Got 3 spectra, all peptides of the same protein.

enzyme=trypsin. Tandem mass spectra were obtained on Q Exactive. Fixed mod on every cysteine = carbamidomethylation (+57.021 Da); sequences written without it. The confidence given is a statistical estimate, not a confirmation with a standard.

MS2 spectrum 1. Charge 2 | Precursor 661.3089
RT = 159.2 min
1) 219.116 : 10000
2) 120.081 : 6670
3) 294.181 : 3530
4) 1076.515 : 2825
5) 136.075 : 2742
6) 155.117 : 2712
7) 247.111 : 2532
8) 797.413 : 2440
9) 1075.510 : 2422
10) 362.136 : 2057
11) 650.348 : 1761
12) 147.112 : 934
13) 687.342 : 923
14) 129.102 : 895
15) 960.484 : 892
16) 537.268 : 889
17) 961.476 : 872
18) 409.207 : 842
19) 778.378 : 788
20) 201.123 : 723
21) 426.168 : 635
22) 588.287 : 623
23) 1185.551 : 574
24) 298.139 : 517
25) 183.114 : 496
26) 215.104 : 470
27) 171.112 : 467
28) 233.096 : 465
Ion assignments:
m/z 147.112: y1 +K
m/z 294.181: y2 +F
m/z 409.207: y3 +D
m/z 537.268: y4 +Q
m/z 650.348: y5 +L
m/z 797.413: y6 +F
m/z 960.484: y7 +Y
m/z 1075.510: y8 +D
m/z 247.111: b2 +M(ox)V
m/z 362.136: b3 +D
m/z 129.102: y1-H2O
m/z 183.114: b2-CH4SO
m/z 298.139: b3-CH4SO
m/z 219.116: a2
m/z 215.104: int VD
m/z 426.168: int DYF
m/z 120.081: F immonium
m/z 136.075: Y immonium
m/z 1076.515: y8 isotope
Top hit: M(ox)VDYFLQDFK 0.99

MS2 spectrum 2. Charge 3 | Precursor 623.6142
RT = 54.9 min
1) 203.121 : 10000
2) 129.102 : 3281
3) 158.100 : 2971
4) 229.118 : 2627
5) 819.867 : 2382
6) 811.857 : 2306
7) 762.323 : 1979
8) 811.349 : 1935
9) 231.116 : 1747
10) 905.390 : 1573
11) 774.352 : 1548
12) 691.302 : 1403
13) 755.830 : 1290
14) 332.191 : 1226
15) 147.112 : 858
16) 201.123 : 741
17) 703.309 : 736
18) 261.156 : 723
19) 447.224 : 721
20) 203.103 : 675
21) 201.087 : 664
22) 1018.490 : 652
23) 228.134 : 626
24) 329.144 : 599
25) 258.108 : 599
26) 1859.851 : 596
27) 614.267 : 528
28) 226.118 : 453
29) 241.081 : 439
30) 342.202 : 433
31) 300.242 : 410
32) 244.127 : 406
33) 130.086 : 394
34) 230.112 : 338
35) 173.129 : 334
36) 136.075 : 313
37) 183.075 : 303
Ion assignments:
m/z 147.112: y1 +K
m/z 261.156: y2 +N
m/z 332.191: y3 +A
m/z 447.224: y4 +D
m/z 691.302: y6 +ED
m/z 762.323: y7 +A
m/z 755.830: y13 2+
m/z 819.867: y14 2+ +Q
m/z 231.116: b2 +MV
m/z 129.102: y1-H2O
m/z 130.086: y1-NH3
m/z 244.127: y2-NH3
m/z 811.349: y14-NH3 2+
m/z 703.309: b12-NH3 2+
m/z 203.121: a2
m/z 183.075: int EA-H2O
m/z 201.087: int EA
m/z 228.134: int VQ
m/z 230.112: int QE-CO
m/z 258.108: int QE
m/z 329.144: int QEA
m/z 136.075: Y immonium
m/z 811.857: y14-NH3 2+ isotope
Top hit: MVQEAEQYKAEDDANK 0.99

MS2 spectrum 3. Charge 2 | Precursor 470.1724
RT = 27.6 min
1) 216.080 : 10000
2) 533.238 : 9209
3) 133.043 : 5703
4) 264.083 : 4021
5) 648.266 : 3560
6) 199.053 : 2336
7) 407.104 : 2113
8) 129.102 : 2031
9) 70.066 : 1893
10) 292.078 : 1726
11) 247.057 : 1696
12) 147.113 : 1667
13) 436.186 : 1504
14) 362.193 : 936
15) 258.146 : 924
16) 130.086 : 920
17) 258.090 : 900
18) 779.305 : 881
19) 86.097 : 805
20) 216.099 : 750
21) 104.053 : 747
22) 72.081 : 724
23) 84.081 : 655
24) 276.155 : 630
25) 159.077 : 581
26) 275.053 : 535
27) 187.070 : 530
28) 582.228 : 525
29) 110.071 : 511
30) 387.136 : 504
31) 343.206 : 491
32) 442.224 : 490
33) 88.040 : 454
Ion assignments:
m/z 147.113: y1 +K
m/z 276.155: y2 +E
m/z 436.186: y3 +C
m/z 533.238: y4 +P
m/z 648.266: y5 +D
m/z 779.305: y6 +M
m/z 292.078: b2 +CM
m/z 407.104: b3 +D
m/z 129.102: y1-H2O
m/z 130.086: y1-NH3
m/z 258.146: y2-H2O
m/z 133.043: a1
m/z 264.083: a2
m/z 258.090: int PC
m/z 70.066: P immonium
m/z 84.081: K-NH3 immonium
m/z 88.040: D immonium
m/z 104.053: M immonium
Top hit: CMDPCEK 0.99

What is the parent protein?
Heat shock protein 70 (hsp70, B8C635, Thalassiosira pseudonana).

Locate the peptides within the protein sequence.
MVDYFLQDFK (239-248), CMDPCEK (315-321), MVQEAEQYKAEDDANK (521-536).

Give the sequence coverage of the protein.
In residues: 33 of 653, or 5%.